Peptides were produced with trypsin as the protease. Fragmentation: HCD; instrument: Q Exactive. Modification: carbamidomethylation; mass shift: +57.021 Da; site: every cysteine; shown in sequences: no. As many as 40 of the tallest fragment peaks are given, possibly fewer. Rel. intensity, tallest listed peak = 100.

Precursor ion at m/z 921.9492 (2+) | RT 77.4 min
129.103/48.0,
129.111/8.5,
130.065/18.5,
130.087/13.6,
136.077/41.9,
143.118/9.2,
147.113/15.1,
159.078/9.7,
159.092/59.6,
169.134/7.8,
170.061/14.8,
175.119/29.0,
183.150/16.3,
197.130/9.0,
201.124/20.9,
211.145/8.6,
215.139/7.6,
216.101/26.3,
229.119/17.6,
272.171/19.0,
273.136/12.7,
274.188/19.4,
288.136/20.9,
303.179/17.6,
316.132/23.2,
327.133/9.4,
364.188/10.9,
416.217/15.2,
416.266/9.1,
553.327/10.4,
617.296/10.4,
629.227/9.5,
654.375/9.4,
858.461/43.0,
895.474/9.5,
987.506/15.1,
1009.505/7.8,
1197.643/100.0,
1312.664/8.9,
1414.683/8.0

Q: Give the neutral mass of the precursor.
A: That works out to 1841.884 Da: (m/z − 1.00728) × 2.

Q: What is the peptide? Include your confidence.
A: WENTDPLEGFTHIQR - 99%

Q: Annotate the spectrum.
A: y10 at 1197.643 | Imm-W at 159.092 | y7 at 858.461 | y1 at 175.119 | int(NT) at 216.101 | b2 at 316.132 | a2 at 288.136 | y2 at 303.179 | int(PL-CO) at 183.150 | y8 at 987.506 | y4 at 553.327 | b5-NH3 at 629.227 | y5 at 654.375 | y3 at 416.266 | y11 at 1312.664 | int(PL) at 211.145

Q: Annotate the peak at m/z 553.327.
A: Peak at m/z 553.327, assigned y4: the last 4 residues (HIQR), charge 1+.

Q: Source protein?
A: Small heat shock protein-like protein (hsp_3, A0A2C9CGA0, Kuenenia stuttgartiensis), residues 6 to 20 (other genes whose proteins hold it: 1).

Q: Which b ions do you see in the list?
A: b2.